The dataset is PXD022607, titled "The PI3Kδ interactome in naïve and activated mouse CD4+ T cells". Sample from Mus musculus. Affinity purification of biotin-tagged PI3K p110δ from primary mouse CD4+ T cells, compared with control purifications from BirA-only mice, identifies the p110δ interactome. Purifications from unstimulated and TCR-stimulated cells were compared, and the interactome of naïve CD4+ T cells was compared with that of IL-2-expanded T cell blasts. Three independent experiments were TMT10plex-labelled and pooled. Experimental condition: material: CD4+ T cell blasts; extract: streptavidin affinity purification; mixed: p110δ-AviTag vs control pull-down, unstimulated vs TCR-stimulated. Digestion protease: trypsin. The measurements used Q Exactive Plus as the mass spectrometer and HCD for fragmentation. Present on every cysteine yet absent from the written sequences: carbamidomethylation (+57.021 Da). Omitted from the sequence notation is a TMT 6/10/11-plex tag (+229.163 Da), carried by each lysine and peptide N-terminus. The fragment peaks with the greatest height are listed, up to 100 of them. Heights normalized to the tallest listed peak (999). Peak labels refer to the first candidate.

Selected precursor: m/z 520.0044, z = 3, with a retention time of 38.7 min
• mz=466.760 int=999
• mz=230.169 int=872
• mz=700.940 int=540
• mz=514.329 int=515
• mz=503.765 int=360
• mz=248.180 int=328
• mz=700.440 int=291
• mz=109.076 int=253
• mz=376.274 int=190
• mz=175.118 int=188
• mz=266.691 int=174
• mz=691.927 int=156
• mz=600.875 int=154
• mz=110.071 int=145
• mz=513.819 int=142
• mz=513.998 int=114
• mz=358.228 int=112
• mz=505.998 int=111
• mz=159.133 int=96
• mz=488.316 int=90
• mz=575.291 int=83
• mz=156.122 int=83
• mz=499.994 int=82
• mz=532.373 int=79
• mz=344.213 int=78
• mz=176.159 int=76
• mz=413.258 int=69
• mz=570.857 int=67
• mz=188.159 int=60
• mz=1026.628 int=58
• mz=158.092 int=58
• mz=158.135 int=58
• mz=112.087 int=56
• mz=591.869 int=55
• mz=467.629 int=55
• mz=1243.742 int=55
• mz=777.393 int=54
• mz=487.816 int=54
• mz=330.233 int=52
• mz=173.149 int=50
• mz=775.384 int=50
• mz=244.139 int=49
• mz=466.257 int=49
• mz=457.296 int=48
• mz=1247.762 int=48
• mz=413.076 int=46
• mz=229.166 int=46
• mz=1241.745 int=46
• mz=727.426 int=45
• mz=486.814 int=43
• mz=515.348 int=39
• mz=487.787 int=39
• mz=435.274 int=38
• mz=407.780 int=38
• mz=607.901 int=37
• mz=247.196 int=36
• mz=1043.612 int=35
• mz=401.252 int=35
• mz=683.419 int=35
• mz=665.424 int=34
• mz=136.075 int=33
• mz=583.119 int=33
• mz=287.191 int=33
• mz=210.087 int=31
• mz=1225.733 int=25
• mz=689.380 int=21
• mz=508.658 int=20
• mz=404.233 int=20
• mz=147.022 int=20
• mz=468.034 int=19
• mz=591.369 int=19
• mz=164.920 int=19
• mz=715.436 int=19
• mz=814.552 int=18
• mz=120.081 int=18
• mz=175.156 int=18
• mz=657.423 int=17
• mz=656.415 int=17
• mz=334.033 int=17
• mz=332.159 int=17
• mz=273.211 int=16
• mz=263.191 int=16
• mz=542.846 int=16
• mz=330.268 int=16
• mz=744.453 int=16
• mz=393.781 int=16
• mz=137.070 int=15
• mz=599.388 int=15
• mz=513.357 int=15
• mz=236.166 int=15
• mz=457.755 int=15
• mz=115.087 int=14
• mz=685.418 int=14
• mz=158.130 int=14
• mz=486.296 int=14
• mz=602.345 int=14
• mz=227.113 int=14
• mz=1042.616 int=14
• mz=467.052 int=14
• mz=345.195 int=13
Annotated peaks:
ion	m/z
y1 +K	376.274
y2 +R	532.373
y2^2+	266.691
y4 +PD	744.453
y6^2+ +LK	607.901
b1 +N	344.213
b2 +L	457.296
b3 +K	814.552
b3^2+	407.780
b5 +PD	1026.628
b5^2+	513.819
b6^2+ +R	591.869
y2-NH3	515.348
y4-NH3	727.426
y5-NH3^2+	542.846
y6-NH3^2+	599.388
precursor-H2O^3+	513.998
precursor-NH3^3+	514.329
imm. R-NH3	112.087
cleaved tag	230.169
Likeliest peptide: NLKPDRK
Certainty: 80%